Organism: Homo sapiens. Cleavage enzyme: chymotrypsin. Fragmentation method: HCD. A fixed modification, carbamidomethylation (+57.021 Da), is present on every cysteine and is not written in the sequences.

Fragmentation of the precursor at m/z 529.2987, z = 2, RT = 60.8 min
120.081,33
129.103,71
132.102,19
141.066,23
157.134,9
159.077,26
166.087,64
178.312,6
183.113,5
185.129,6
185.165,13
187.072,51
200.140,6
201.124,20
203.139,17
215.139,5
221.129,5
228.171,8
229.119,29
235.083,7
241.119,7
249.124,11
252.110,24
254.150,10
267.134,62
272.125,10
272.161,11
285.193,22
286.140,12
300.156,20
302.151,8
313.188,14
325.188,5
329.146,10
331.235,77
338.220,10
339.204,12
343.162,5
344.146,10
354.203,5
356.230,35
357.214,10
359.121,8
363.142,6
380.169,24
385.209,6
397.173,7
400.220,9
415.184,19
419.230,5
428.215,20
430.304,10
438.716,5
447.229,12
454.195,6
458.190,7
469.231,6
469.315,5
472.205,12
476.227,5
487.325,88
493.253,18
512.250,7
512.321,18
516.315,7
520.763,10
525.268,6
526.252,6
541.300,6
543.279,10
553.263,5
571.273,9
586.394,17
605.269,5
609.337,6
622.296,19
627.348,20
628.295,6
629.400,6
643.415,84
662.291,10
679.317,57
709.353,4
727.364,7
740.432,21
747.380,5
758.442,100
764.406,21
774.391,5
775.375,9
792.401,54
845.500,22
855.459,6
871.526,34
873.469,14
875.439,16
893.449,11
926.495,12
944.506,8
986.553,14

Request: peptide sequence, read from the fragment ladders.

Precursor neutral mass is 1056.583 Da (m/z 529.2987, charge state 2+).

y series | from C-terminus | start H2O + H+ (19.018):
y1 132.102: +113.084 = L/I
y2 203.139: +71.037 = A
y3 331.235: +128.096 = K
y4 430.304: +99.069 = V
y5 487.325: +57.021 = G
y6 586.394: +99.069 = V
y7 643.415: +57.021 = G
y8 758.442: +115.027 = D
y9 871.526: +113.084 = L/I
y10 986.553: +115.027 = D
From the final y ion to the whole peptide (MH+): 71.04 = A

Series: b; read from: N-terminus; start: a proton (1.007):
b ion 187.072: +186.065 = maybe W, or A + D, or E + G; order not shown
b ion 300.156: +113.084 = L/I
b ion 415.184: +115.028 = D
b ion 472.205: +57.021 = G
b ion 571.273: +99.068 = V
b ion 628.295: +57.022 = G
b ion 727.364: +99.069 = V
b ion 855.459: +128.095 = K
b ion 926.495: +71.036 = A
Last b ion to MH+ minus water: 113.08 = L/I

The match is the peptide ADLDGVGVKAL. Its calculated mass is 1056.582 Da. The ladders do not distinguish L from I.

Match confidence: very strong
Explained peaks:
ion	m/z
y8	758.442
y5	487.325
y7	643.415
y3	331.235
b2	187.072
internal-GVKA	356.230
y9	871.526
a2	159.077
internal-GVK	285.193
y8-H2O	740.432
b3	300.156
y1	132.102
b4	415.184
y6	586.394
y2	203.139
internal-GVGV	313.188
y10	986.553
b5	472.205
b10	926.495
internal-LDG	286.140
a3	272.161
a6	543.279
y4	430.304
internal-DGVG	329.146
internal-DGV	272.125
internal-DLD	344.146
b6	571.273
b8	727.364
b4-H2O	397.173
b7	628.295
b9	855.459
b5-H2O	454.195
y2-H2O	185.129
internal-LDGV	385.209
b9-H2O++	419.230
b6-H2O	553.263
b8-H2O	709.353